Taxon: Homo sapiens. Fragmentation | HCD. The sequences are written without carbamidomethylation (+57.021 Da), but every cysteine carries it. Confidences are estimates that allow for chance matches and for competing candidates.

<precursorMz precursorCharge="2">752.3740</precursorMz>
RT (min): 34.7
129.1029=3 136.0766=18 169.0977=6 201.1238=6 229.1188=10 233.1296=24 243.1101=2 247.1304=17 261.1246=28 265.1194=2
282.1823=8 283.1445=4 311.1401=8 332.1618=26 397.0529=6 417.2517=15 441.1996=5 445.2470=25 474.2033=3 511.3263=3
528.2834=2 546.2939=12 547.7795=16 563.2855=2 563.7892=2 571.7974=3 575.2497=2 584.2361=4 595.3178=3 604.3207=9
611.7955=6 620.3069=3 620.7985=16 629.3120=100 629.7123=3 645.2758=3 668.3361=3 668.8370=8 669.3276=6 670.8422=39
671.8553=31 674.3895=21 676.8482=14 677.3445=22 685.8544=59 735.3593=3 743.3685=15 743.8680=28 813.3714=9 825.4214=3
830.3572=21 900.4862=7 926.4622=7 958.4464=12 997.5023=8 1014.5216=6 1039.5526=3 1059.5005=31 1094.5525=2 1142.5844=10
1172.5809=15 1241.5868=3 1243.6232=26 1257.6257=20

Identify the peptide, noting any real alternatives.
YPALTKPENQDID
Est. probability: 99%

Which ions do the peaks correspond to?
immonium Y at 136.0766, int. PA at 169.0977, y(2)-18 at 229.1188, a(2) at 233.1296, int. NQ at 243.1101, y(2) at 247.1304, b(2) at 261.1246, int. PAL at 282.1823, b(3) at 332.1618, a(4) at 417.2517, b(4) at 445.2470, int. PALTK at 511.3263, b(5)-18 at 528.2834, b(5) at 546.2939, b(10)-17^2 at 563.2855, b(10)-17^2+i at 563.7892, b(10)^2 at 571.7974, int. PENQD at 584.2361, b(11)-18^2 at 620.3069, b(11)-17^2 at 620.7985, b(11)^2 at 629.3120, y(12)^2 at 670.8422, b(6) at 674.3895, b(12)-18^2 at 676.8482, b(12)-17^2 at 677.3445, b(12)^2 at 685.8544, p-18^2 at 743.3685, y(7) at 830.3572, b(8) at 900.4862, y(8) at 958.4464, b(9)-17 at 997.5023, b(9) at 1014.5216, y(9) at 1059.5005, b(10) at 1142.5844, y(10) at 1172.5809, y(11) at 1243.6232, b(11) at 1257.6257

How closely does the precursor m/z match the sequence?
Calculated m/z: 752.3699; error: +5.4 ppm.

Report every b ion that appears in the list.
b2, b3, b4, b5, b6, b8, b9, b10, b11 and b12.

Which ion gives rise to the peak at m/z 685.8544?
The signal at m/z 685.8544 corresponds to b(12)^2, namely the first 12 residues (YPALTKPENQDI), charge 2+.